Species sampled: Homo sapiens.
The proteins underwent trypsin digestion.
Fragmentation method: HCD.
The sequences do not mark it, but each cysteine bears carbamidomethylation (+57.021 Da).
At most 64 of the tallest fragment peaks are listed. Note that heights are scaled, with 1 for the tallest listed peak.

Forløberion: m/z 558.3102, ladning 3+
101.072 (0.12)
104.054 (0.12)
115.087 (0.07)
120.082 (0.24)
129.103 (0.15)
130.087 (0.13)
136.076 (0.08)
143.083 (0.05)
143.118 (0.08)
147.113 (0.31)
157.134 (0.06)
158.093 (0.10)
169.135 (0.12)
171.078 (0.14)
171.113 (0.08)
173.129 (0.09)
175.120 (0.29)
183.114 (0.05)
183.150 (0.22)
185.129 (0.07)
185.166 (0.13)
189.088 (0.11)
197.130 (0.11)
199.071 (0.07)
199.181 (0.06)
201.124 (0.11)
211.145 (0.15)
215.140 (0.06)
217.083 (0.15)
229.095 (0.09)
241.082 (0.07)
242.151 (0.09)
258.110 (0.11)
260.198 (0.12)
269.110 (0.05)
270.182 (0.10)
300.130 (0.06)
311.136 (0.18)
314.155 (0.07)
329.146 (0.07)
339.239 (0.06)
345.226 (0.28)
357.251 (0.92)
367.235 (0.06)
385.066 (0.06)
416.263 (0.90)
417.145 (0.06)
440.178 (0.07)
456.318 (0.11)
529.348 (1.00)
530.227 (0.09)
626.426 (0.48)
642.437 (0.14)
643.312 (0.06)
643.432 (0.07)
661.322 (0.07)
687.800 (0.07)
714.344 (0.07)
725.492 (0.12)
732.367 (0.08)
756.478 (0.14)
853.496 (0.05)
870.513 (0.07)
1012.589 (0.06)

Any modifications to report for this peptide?
Yes. What should be reported: deamidation on N1.

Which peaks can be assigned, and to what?
y1 175.12, y3 345.23, y4 416.26, y5 529.35, y6 642.44, y7 756.48, y8 870.51, y10 1012.59, b2 217.08, b6 661.32, b7 732.37, y1-NH3 158.09, y8-NH3 853.50, b2-H2O 199.07, b4-H2O 417.15, b5-H2O 530.23, b6-H2O 643.31, b7-H2O 714.34, a2 189.09, AA-CO internal 115.09, AA internal 143.08, GL-CO internal 143.12, LA-CO internal 157.13, GL internal 171.11, SL-CO internal 173.13, SL-H2O internal 183.11, LA internal 185.13, SL internal 201.12, NN internal 229.10, LAG internal 242.15, ANN internal 300.13, Imm-M 104.05

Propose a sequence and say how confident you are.
#1 N(deam)TMSLLAANNLLAGLR, confident